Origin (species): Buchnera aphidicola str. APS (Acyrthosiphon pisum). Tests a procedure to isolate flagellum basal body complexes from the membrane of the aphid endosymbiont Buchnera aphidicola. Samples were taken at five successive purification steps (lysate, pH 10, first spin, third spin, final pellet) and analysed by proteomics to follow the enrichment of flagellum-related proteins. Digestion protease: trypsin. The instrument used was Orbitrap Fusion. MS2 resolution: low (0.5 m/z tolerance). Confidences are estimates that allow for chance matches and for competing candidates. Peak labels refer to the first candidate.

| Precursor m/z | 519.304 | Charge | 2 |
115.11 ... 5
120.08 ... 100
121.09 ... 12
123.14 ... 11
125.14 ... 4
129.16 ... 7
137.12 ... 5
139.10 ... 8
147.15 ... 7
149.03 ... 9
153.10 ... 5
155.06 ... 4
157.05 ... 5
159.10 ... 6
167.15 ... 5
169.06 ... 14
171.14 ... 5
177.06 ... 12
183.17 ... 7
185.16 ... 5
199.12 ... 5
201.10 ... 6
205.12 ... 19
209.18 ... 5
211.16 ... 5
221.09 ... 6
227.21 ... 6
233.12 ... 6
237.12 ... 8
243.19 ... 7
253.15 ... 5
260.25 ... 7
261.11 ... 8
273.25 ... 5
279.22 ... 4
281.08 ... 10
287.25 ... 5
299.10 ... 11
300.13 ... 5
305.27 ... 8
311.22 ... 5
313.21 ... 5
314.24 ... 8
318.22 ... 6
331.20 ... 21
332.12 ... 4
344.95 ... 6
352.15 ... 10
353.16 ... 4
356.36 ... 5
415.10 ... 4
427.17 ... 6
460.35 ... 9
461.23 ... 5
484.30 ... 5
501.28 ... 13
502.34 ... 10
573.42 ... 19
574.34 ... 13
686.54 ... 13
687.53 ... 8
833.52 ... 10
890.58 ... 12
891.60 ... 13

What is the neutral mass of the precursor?
Using (m/z − 1.00728) × 2, the mass is 1036.593 Da.

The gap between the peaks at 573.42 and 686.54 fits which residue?
Peak-to-peak difference 113.12; matches leucine or isoleucine (L/I), residue mass 113.08.

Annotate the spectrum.
y1-H2O: 129.16
y1: 147.15
a2: 177.06
b2: 205.12
y2-NH3: 243.19
y2: 260.25
y5(2+): 287.25
y3-NH3: 314.24
y3: 331.20
b3: 352.15
y4: 460.35
y5: 573.42
y6: 686.54
y7: 833.52
y8: 890.58
b8: 891.60

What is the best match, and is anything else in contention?
FGFLIEALK
Estimated confidence: 0.99

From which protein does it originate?
Aspartate--tRNA ligase (aspS, P57401), residues 514 to 522.